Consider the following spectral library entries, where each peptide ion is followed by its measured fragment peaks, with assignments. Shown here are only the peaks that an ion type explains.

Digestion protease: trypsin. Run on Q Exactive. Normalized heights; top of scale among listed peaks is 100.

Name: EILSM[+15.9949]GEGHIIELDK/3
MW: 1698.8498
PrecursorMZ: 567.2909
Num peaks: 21
102.055 18 a1
110.071 24 immonium H
129.102 29 y1-H2O
147.113 36 y1
173.128 23 internal LS-CO
195.087 6 internal GH
201.123 10 internal LS
215.139 100 a2
225.123 15 b2-H2O
235.074 8 internal SM[+15.9949]
243.134 24 b2
262.138 26 y2
375.223 14 y3
504.265 12 y4
617.349 17 y5
664.302 6 y12-NH3++
730.428 13 y6
924.511 15 y8
1110.564 33 y10
1193.612 12 y11-CH4SO
1344.633 13 y12
Probability: 99%

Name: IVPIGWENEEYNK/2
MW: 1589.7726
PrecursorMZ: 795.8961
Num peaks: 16
129.102 23 y1-H2O
130.086 8 y1-NH3
136.076 20 immonium Y
147.113 9 y1
183.149 100 internal PI-CO
185.165 34 a2
211.144 20 internal PI
213.161 4 b2
261.157 7 y2
268.166 13 internal PIG
373.138 4 internal ENE
424.220 10 y3
553.261 7 y4
682.306 6 y5
925.387 9 y7
1168.488 73 y9
Probability: 99%

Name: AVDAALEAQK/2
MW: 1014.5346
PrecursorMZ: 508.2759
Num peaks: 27
129.102 11 y1-H2O
130.086 6 y1-NH3
143.118 100 a2
147.113 12 y1
157.134 3 internal AL-CO
159.077 9 internal DA-CO
171.113 20 b2
185.129 5 internal AL
187.072 17 internal DA
200.104 4 internal AQ
215.103 7 internal VD
243.135 9 internal LE
257.161 4 y2-H2O
258.108 28 internal DAA
258.145 16 a3
275.171 4 y2
286.141 15 b3
314.172 10 internal ALE
329.146 2 internal EAQ
346.210 17 y3
371.192 10 internal DAAL
457.239 5 y4-H2O
475.249 13 y4
588.336 11 y5
659.373 18 y6
730.403 14 y7
845.436 31 y8
Probability: 99%

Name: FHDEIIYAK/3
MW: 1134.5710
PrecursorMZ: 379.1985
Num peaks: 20
110.072 38 immonium H
120.081 34 immonium F
129.102 100 y1-H2O
130.087 59 y1-NH3
136.076 96 immonium Y
147.113 89 y1
200.140 5 y2-H2O
201.124 21 y2-NH3
207.113 28 internal YA-CO
218.150 73 y2
235.109 5 internal YA
253.093 20 internal HD
257.139 18 a2
285.135 68 b2
381.213 45 y3
400.163 53 b3
494.296 10 y4
511.191 6 b4-H2O
529.206 47 b4
642.286 7 b5
Probability: 99%

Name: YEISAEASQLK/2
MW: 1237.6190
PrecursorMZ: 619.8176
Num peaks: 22
101.072 3 immonium Q
102.056 10 immonium E
129.103 11 y1-H2O
136.076 100 immonium Y
147.113 9 y1
159.077 5 internal SA
216.098 3 internal SQ
260.196 3 y2
265.119 67 a2
287.135 6 internal ASQ
288.119 4 internal SAE
293.113 49 b2
329.184 3 y6-H2O++
359.157 5 internal SAEA
371.230 3 y3-NH3
388.257 3 y3
475.286 11 y4
546.324 12 y5
675.362 7 y6
746.404 15 y7
833.435 40 y8
946.512 18 y9
Probability: 99%

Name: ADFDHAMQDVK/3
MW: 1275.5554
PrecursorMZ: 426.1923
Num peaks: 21
110.071 74 immonium H
120.081 57 immonium F
129.102 75 y1-H2O
130.086 65 y1-NH3
147.113 100 y1
159.076 34 a2
187.071 19 b2
209.103 18 internal HA
228.169 10 y2-H2O
244.093 10 internal QD
246.180 71 y2
253.093 23 internal DH
324.129 14 internal DHA
361.206 17 y3
400.161 20 internal FDH
471.198 11 internal FDHA
515.184 11 internal DFDH
586.223 21 b5
620.300 10 y5
691.343 20 y6
828.401 14 y7
Probability: 99%